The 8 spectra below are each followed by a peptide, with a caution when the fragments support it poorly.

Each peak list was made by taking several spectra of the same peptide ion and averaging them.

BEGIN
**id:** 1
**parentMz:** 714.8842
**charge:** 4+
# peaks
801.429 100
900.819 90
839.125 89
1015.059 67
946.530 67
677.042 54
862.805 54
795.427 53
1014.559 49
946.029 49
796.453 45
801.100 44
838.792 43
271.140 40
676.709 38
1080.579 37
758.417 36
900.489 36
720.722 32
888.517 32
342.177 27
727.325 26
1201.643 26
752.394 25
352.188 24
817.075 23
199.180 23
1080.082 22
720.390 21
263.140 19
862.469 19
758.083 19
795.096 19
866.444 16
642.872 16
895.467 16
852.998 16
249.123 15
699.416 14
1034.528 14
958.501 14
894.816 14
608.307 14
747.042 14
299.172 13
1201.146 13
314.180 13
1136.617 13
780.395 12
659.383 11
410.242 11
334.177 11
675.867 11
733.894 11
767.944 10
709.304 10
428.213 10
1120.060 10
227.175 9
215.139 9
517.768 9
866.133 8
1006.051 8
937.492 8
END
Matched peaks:
mz,ion
659.383,y5
642.872,y10^2+
699.416,y11^2+ +I
767.944,y12^2+ +H
796.453,y13^2+ +G
852.998,y14^2+ +I
888.517,y15^2+ +A
946.029,y16^2+ +D
1014.559,y17^2+ +H
676.709,y17^3+
1080.082,y18^2+ +M
720.390,y18^3+
1136.617,y19^2+ +L
758.083,y19^3+
1201.146,y20^2+ +E
801.100,y20^3+
838.792,y21^3+ +I
862.469,y22^3+ +A
900.819,y23^3+ +N[Deamidated]
675.867,y23^4+
1006.051,y17-NH3^2+
677.042,y17^3+ 13C
720.722,y18^3+ 13C
758.417,y19^3+ 13C
801.429,y20^3+ 13C
839.125,y21^3+ 13C
862.805,y22^3+ 13C
946.530,y16^2+ 13C
1015.059,y17^2+ 13C
1080.579,y18^2+ 13C
1201.643,y20^2+ 13C
Match: GVN[Deamidated]AIELMHDAIGHILQLRDNLKER, 0.99

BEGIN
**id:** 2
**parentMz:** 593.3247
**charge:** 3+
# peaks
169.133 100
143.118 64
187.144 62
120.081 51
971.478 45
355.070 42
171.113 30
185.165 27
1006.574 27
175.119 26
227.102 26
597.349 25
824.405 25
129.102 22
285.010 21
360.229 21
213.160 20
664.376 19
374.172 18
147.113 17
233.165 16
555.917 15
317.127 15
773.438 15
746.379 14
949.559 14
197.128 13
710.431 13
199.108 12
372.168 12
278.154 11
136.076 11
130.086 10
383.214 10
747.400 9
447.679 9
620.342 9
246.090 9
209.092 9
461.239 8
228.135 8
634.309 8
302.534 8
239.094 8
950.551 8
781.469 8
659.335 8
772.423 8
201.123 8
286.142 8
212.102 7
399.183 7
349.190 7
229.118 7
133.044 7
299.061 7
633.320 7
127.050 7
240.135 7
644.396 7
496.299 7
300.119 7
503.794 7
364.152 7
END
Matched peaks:
mz,ion
175.119,y1 +R
383.214,y3 +AH
496.299,y4 +L
597.349,y5 +T
710.431,y6 +I
781.469,y7 +A
949.559,y9 +PA
1006.574,y10 +G
503.794,y10^2+
171.113,b2 +GL
286.142,b3 +N[Deamidated]
143.118,a2
240.135,internal PAA
374.172,internal PEF
120.081,imm(F)
950.551,y9 13C
Match: GLN[Deamidated]PEFIGPAAITLAHR, 0.99

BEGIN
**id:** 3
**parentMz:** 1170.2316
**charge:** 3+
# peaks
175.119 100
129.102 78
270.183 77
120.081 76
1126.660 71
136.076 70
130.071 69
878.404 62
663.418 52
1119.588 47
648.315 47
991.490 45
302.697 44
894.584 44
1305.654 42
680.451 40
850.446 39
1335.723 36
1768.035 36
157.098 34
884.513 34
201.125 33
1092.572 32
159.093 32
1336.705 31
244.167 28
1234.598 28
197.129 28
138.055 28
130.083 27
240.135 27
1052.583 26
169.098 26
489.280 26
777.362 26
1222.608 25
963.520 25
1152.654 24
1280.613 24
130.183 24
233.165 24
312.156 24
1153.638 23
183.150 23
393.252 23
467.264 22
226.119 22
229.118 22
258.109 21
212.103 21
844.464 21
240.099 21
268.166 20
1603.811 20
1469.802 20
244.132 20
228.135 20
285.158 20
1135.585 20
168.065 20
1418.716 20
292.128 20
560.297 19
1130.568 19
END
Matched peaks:
mz,ion
175.119,y1 +R
648.315,y6
777.362,y7 +E
878.404,y8 +T
991.490,y9 +L
1119.588,y10 +K
560.297,y10^2+
1305.654,y12 +AD
1603.811,y15 +NAI
1222.608,y23^2+
157.098,b2 +GV
270.183,b3 +L
129.102,a2
285.158,internal NGL
120.081,imm(F)
Match: GVLFNSGEFNGLDHEAAFNAIADKLTEMGVGER, 0.90

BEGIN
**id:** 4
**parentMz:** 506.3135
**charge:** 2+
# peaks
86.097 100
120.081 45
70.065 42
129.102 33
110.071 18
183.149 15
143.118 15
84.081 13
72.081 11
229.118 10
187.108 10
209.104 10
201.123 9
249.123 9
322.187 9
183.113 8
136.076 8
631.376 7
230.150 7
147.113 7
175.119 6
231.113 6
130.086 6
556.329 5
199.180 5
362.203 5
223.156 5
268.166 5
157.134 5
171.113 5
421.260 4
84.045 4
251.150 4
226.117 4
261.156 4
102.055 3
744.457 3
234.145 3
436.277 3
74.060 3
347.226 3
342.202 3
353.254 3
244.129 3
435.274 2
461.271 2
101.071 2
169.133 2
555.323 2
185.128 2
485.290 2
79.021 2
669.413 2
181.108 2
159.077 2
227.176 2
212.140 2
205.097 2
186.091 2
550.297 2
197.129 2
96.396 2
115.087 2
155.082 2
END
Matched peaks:
mz,ion
147.113,y1 +K
261.156,y2 +N
362.203,y3 +T
461.271,y4 +V
631.376,y6 +GL
744.457,y7 +L
421.260,y8^2+ +P
171.113,b2 +GL
268.166,b3 +P
129.102,y1-H2O
130.086,y1-NH3
244.129,y2-NH3
143.118,a2
183.113,internal VT-H2O
201.123,internal VT
70.065,imm(P)
72.081,imm(V)
74.060,imm(T)
84.081,imm(K-NH3)
86.097,imm(L/I)
Match: GLPLGLVTNK, 0.99

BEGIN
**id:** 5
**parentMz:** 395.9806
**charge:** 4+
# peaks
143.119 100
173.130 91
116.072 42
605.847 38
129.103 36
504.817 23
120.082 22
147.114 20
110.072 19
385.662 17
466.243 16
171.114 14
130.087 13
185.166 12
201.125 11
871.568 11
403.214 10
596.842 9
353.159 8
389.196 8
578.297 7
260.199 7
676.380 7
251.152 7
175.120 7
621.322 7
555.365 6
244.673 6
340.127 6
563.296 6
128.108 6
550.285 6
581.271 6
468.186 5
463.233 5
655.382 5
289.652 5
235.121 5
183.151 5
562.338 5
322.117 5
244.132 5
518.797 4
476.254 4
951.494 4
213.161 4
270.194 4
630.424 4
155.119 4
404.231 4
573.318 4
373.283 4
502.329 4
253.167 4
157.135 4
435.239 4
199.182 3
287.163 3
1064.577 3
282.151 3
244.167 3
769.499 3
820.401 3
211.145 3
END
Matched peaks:
mz,ion
147.114,y1 +K
260.199,y2 +I
373.283,y3 +L
502.329,y4 +E
630.424,y5 +K
871.568,y8 +GAI
504.817,y9^2+ +H
605.847,y11^2+ +SD
404.231,y11^3+
655.382,y12^2+ +V
171.114,b2 +GI
951.494,b10
476.254,b10^2+
129.103,y1-H2O
130.087,y1-NH3
596.842,y11-H2O^2+
820.401,b9-H2O
143.119,a2
244.167,a3
173.130,internal TV-CO
201.125,internal TV
322.117,internal SDH-H2O
340.127,internal SDH
110.072,imm(H)
Match: GITVSDHGAIKELIK, 0.99

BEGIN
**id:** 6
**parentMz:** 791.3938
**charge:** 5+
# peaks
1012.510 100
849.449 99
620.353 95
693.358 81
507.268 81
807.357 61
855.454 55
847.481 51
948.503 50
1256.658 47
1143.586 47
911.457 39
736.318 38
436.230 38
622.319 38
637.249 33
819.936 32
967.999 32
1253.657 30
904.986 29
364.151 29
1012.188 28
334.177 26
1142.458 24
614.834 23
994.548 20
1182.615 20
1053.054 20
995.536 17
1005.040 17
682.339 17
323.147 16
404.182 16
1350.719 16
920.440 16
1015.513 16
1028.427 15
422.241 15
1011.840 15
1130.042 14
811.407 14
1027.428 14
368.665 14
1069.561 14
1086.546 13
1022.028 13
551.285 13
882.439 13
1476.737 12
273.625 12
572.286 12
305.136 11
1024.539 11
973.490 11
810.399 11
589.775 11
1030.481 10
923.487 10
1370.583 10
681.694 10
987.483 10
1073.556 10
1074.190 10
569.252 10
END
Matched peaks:
mz,ion
436.230,y3 +FNR
507.268,y4 +A
620.353,y5 +I
847.481,y8 +GGI
994.548,y9 +F
1253.657,y12 +TSA
1350.719,y13 +P
1011.840,y28^3+
323.147,b3 +HAN
637.249,b6 +PC[Carbamidomethyl]G
736.318,b7 +V
368.665,b7^2+
807.357,b8 +A
404.182,b8^2+
920.440,b9 +I
589.775,b12^2+ +GNS
1130.042,b21^2+
305.136,b3-H2O
995.536,y9 13C
1012.188,y28^3+ 13C
Match: HANPC[Carbamidomethyl]GVAIGNSILDAYDRAYKTDPTSAFGGIIAFNR, 0.90

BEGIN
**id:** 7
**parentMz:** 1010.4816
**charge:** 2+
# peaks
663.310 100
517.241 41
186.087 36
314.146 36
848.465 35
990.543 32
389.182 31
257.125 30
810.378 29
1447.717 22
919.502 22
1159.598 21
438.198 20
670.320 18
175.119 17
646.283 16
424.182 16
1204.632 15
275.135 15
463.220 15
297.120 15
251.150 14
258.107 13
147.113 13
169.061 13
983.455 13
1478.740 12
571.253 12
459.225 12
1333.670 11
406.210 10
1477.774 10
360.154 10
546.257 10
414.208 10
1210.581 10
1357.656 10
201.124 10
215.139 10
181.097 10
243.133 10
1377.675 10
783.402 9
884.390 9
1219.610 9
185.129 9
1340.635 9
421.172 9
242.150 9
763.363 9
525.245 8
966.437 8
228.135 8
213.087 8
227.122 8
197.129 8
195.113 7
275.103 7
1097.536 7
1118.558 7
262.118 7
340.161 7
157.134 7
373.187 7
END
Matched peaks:
mz,ion
275.135,y3 +QGA
438.198,y4 +Y
663.310,y6 +PQ
810.378,y7 +F
186.087,b2 +GQ
314.146,b3 +Q
525.245,b5 +PN
884.390,b8 +PDF
983.455,b9 +V
1210.581,b11 +LN
1357.656,b12 +F
257.125,y3-H2O
258.107,y3-NH3
421.172,y4-NH3
646.283,y6-NH3
169.061,b2-NH3
297.120,b3-NH3
966.437,b9-NH3
1340.635,b12-NH3
340.161,internal QPN
360.154,internal PDF
373.187,internal FPQ
389.182,internal PQY
424.182,internal PNPD
459.225,internal PDFV
517.241,internal PQYQ
571.253,internal PNPDF
670.320,internal PNPDFV
Match: GQQPNPDFVLNFPQYQGA, 0.99

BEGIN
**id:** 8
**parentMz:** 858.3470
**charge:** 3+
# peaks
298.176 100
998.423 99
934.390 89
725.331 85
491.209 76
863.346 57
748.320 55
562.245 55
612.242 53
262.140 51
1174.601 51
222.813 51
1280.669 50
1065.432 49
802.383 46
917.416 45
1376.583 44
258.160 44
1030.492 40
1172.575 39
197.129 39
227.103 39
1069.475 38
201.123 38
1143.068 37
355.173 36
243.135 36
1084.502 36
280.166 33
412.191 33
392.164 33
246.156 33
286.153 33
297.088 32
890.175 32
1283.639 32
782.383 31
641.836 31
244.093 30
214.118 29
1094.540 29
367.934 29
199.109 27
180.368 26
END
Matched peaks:
mz,ion
262.140,y2 +DK
612.242,b5
725.331,b6 +I
998.423,b9 +SGE
1376.583,b13
Match: HMDDIISGEFSSGMMADWAN[Deamidated]DDK, 0.60 or something else, 0.40

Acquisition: The origin of the sample is Escherichia coli. Acquired with HCD fragmentation.